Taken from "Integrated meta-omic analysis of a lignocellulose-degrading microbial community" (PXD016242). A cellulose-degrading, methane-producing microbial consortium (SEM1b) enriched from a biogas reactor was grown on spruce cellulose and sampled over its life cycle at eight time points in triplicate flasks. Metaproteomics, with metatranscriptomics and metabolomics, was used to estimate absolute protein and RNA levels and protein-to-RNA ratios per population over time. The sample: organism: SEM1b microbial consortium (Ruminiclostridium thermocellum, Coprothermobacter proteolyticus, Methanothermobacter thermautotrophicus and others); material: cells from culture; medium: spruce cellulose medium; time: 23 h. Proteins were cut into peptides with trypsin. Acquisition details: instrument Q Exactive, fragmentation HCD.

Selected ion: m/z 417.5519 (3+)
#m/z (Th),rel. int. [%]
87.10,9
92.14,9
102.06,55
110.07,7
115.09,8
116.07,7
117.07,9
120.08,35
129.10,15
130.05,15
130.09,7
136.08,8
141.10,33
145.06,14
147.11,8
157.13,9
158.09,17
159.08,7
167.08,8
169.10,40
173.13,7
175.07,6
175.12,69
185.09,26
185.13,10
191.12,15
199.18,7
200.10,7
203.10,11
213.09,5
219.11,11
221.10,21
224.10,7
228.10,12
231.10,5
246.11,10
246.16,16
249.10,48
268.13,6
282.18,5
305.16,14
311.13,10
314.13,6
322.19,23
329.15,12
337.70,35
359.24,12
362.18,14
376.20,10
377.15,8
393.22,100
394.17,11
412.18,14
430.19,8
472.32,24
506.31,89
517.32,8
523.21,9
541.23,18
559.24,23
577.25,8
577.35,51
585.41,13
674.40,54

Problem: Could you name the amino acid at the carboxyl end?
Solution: Arginine (R)

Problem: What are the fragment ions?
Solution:
y1 175.12
y2 322.19
y3 393.22
y4 506.31
y5 577.35
y6 674.40
y6(2+) 337.70
b2 145.06
b3 246.11
b6 577.25
y1-NH3 158.09
y2-NH3 305.16
y3-NH3 376.20
b3-H2O 228.10
b4-H2O 329.15
b5-H2O 430.19
b6-H2O 559.24
a2 117.07
internal-PA-CO 141.10
internal-AI-CO 157.13
internal-GT 159.08
internal-PA 169.10
internal-TT-H2O 185.09
internal-AI 185.13
internal-AF-CO 191.12
internal-TT 203.10
internal-TE-H2O 213.09
internal-AF 219.11
internal-TE 231.10
internal-PAI 282.18
E immonium 102.06
F immonium 120.08

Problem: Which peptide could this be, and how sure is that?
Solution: SGTTTEPAIAFR (0.99)